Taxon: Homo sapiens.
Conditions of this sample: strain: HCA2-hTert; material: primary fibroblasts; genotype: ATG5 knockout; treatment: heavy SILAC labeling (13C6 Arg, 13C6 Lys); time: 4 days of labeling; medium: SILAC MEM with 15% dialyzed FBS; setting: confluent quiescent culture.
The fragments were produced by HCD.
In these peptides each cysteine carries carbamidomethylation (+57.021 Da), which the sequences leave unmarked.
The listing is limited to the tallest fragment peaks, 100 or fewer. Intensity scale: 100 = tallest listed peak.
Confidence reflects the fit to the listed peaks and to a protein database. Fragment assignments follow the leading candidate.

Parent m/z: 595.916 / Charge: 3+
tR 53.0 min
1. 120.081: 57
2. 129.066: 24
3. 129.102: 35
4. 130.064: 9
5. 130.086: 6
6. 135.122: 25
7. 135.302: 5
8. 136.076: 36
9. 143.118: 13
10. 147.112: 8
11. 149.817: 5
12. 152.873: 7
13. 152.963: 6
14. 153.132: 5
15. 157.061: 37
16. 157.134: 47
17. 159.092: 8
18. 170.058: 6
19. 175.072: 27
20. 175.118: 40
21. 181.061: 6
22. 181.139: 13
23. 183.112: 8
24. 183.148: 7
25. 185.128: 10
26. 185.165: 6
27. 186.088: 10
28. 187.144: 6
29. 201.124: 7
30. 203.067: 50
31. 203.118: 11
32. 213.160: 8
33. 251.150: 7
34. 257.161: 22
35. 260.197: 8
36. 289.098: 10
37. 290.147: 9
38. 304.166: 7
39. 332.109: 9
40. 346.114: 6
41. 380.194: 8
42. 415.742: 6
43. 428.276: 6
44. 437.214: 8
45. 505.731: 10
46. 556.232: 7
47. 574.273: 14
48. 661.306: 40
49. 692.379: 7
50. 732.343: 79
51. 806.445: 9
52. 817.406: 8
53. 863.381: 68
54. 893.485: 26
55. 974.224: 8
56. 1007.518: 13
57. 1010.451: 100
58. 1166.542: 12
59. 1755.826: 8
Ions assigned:
| m/z | ion |
|---|---|
| 175.118 | y1 +R |
| 290.147 | y2 +D |
| 437.214 | y3 +F |
| 574.273 | y4 +H |
| 661.306 | y5 +S |
| 732.343 | y6 +A |
| 863.381 | y7 +M |
| 1010.451 | y8 +F |
| 505.731 | y8(2+) |
| 1166.542 | y10 +GV |
| 203.067 | b2 +SD |
| 332.109 | b3 +E |
| 175.072 | a2 |
| 129.066 | GA internal |
| 186.088 | GAG internal |
| 289.098 | CGA internal |
| 304.166 | GVF internal |
| 120.081 | imm F |
Ranking:
1) SDECGAGVFMASHFDR (confidence 0.99)
Modifications: only the fixed ones | Bond coverage: 11 of 15